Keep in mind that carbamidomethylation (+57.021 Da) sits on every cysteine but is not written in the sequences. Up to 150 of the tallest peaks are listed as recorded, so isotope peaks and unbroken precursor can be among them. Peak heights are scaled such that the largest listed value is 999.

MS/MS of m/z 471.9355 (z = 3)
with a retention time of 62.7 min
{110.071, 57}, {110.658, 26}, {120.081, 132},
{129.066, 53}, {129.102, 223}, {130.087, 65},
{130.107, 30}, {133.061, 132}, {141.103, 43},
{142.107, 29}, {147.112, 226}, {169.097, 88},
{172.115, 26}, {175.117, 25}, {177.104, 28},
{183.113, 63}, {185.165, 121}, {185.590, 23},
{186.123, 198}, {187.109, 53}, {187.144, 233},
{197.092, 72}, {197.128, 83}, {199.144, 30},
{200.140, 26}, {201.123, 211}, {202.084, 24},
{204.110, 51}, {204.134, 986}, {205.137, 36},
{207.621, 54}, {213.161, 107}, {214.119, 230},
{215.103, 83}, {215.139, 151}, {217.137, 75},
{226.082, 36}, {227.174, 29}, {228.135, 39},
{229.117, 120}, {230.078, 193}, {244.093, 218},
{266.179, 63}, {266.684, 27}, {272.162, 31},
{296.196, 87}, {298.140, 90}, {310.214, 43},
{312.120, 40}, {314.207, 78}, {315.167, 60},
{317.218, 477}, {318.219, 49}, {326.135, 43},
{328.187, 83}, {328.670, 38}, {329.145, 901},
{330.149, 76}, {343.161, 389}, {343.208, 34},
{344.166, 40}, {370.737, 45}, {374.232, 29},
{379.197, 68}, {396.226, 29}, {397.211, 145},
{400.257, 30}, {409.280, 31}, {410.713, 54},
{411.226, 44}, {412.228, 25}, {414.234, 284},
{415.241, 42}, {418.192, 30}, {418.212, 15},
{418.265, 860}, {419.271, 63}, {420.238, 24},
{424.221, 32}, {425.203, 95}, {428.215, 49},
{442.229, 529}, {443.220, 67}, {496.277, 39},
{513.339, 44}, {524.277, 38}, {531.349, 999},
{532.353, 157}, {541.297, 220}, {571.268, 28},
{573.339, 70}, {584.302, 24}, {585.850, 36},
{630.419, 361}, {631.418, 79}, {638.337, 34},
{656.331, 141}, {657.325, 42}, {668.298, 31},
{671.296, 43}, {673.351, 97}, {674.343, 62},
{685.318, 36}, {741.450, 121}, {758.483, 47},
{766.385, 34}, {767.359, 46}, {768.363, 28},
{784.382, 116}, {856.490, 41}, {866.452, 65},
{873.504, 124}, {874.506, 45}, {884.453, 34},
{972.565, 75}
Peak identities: y1-18 (129.102); y1-17 (130.087); y1-18 13C (130.107); y1 (147.112); internal-IV-28 (185.165); a2 (186.123); y2-17 (187.109); internal-IT-28 (187.144); b2-17 (197.092); internal-IT-18 (197.128); internal-QV-28 (200.140); y4-17^2 (201.123); internal-ND-28 (202.084); y2 (204.134); y2 13C (205.137); internal-IV (213.161); b2 (214.119); internal-VD (215.103); internal-IT (215.139); internal-QV (228.135); internal-DI (229.117); internal-ND (230.078); internal-DQ (244.093); y5^2 (266.179); y5^2 13C (266.684); internal-TIG (272.162); internal-VIT-18 (296.196); b3-17 (312.120); internal-VIT (314.207); y3 (317.218); y3 13C (318.219); internal-DIV (328.187); b3 (329.145); b3 13C (330.149); internal-NDI (343.161); internal-NDI 13C (344.166); y7-18^2 (370.737); y4-18 (400.257); a4 (414.234); a4 13C (415.241); y4 (418.265); y4 13C (419.271); b4-18 (424.221); b4-17 (425.203); b4 (442.229); y5-18 (513.339); y5 (531.349); y5 13C (532.353); b5 (541.297); y6 (630.419); y6 13C (631.418); b6 (656.331); y7-17 (741.450); y7 (758.483); b7-17 (767.359); b7-17 13C (768.363); b7 (784.382); y8 (873.504); y8 13C (874.506); y9 (972.565)
Proposed peptide: VNDIVDQVITIGK
Reliability: very strong, 99%
Mass error: -2.0 ppm | Bonds covered: 11 of 12 | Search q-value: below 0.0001 | Order taken from the database: V1-N2

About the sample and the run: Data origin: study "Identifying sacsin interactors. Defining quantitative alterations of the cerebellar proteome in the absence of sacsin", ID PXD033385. Species listed for the study: Homo sapiens and Mus musculus. Sample details: strain: C57BL/6; material: cerebellum; genotype: wild type; extract: whole tissue lysate (8 M urea); method: Orbitrap Exploris 480. Digestion: trypsin. Fragmentation mode: HCD.